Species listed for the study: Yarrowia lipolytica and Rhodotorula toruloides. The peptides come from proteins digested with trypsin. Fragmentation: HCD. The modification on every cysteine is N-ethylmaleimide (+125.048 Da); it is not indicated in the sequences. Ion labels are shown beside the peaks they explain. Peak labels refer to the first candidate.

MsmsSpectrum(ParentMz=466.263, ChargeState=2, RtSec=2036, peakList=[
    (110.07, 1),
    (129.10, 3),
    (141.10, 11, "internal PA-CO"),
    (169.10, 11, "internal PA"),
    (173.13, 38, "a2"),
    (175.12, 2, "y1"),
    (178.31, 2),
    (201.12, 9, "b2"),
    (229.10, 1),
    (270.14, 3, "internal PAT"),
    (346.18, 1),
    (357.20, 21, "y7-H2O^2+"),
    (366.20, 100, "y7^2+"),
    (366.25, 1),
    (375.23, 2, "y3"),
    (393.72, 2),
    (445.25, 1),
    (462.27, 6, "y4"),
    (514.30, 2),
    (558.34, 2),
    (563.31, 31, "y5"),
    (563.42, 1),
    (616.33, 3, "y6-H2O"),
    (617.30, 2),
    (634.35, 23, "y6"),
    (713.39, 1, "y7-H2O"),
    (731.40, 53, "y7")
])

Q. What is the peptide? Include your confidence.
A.
1. SLPATSSLR, probability 0.99